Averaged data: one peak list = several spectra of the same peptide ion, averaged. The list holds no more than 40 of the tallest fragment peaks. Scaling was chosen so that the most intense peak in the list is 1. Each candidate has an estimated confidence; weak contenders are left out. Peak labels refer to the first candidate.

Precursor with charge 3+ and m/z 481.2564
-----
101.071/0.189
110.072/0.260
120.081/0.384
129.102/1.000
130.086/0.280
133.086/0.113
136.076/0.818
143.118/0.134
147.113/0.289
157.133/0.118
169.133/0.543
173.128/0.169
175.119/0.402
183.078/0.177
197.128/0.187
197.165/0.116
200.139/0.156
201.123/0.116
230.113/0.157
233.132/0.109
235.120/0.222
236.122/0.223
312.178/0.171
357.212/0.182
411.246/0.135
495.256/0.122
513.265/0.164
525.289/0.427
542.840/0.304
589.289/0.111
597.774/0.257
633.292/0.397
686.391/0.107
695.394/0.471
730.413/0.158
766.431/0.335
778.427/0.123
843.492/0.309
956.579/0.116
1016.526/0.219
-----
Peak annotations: 175.119 is y1 +R, 312.178 is y2 +H, 411.246 is y3 +V, 525.289 is y4 +N, 695.394 is y6 +GL, 766.431 is y7 +A, 1016.526 is y9 +SY, 197.128 is b2 +PV, 513.265 is b5 +TQS, 495.256 is b5-18, 169.133 is a2, 173.128 is VT-28 internal, 201.123 is VT internal, 230.113 is TQ internal, 101.071 is imm Q, 110.072 is imm H, 136.076 is imm Y
Peptide call: PVTQSYAGLNVHR (99%)
Chemical formula: C63H100N20O19
Bonds covered: 9 of 12
Protein match: NADP-dependent 3-hydroxy acid dehydrogenase YdfG (ydfG, P39831)
Position in protein: 235-247

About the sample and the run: The sample analysed here came from Escherichia coli. Fragmentation was done with HCD.